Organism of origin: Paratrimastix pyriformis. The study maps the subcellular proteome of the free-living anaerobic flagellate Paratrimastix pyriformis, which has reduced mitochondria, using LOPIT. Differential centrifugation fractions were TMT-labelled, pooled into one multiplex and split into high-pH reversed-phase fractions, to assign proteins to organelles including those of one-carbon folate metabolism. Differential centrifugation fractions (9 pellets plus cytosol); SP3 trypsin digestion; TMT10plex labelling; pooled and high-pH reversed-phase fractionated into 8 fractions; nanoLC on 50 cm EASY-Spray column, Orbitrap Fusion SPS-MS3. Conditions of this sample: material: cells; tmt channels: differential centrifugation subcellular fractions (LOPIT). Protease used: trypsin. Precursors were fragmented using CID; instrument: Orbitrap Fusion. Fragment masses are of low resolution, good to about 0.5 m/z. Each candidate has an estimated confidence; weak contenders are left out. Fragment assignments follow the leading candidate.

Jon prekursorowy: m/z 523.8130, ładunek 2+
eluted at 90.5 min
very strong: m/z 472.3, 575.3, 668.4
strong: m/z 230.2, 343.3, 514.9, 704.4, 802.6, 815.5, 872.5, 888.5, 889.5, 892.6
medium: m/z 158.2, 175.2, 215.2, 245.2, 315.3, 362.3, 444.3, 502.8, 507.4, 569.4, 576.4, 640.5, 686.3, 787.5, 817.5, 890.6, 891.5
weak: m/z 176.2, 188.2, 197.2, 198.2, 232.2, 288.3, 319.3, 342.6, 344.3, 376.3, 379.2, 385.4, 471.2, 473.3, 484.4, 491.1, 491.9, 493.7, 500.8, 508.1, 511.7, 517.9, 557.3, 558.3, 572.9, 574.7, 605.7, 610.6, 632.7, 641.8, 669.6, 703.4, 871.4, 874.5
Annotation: y1 (175.2); y2 (232.2); y3 (379.2); y5 (575.3); y5++ (288.3); y6 (704.4); b1 (343.3); b2 (472.3); b3 (569.4); b4 (668.4); b5 (815.5); b6 (872.5); y2-NH3 (215.2); y5-NH3 (558.3); y6-H2O (686.3); a1 (315.3); a2 (444.3); a5 (787.5); parent-H2O++ (514.9); b2 isotope (473.3); y5 isotope (576.4); b4 isotope (669.6)
Best match: [TMT6plex]-LEPVFGR
Posterior probability: 99%
Monoisotopic mass: 1045.6123 Da | Mass error: -0.8 ppm | Bond coverage: 6 of 6 | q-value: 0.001 | Source protein: SPFH domain/Band 7 family protein (PAPYR_3685, A0ABQ8UNB1) | Position in protein: 325-331 | Taxon: Paratrimastix pyriformis | Measured neutral mass: 1045.611 Da